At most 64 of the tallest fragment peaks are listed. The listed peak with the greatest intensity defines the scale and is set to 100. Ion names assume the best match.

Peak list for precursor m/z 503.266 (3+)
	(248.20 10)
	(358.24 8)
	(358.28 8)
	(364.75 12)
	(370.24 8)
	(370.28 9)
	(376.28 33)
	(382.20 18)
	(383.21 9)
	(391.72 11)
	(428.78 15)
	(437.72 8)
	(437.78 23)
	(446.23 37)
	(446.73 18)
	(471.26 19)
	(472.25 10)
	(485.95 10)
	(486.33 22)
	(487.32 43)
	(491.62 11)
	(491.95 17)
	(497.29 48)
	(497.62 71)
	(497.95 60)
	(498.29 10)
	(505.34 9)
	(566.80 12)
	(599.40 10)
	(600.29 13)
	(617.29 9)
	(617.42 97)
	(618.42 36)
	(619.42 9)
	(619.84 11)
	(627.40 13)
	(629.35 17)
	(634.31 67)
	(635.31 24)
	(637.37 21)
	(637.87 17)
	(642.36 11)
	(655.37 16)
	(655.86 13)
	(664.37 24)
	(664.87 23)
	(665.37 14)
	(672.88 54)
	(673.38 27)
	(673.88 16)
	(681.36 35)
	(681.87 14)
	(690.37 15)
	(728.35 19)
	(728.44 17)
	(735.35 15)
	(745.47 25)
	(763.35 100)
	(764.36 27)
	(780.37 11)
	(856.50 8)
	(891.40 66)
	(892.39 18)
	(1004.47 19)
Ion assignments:
248.20: y2
376.28: y3
617.42: y5
745.47: y6
637.37: y10 2+
672.88: y11 2+
634.31: b5
763.35: b6
382.20: b6 2+
891.40: b7
446.23: b7 2+
1004.47: b8
566.80: b9 2+
681.36: b11 2+
358.24: y3-H2O
487.32: y4-NH3
599.40: y5-H2O
728.44: y6-NH3
486.33: y4-H2O or y8-H2O 2+
497.62: prec-H2O 3+
618.42: y5 isotope
635.31: b5 isotope
764.36: b6 isotope
892.39: b7 isotope
Peptide: YARQDEQLQKTK [almost certain]
Mods: none
Theoretical neutral mass: 1506.7791 Da
Intensity explained: 58%
Cleavages seen: 9 of 11
Source protein: Clathrin light chain A (CLTA, P09496)
Protein positions: 147-158
Taxon: Homo sapiens
Peptide ends: one end was not made by the enzyme
Order taken from the database: R3-D5

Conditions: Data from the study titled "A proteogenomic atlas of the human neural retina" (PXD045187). Derived from Homo sapiens. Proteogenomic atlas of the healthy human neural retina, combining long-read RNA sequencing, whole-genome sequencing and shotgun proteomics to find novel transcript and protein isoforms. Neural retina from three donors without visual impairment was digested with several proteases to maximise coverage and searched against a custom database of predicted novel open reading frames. Recorded for this sample: material: neural retina; clinical group: healthy (no visual impairment). Protease used: chymotrypsin. Instrument for these spectra: timsTOF Pro 2. Low-resolution MS/MS; allow 0.5 m/z on fragment masses.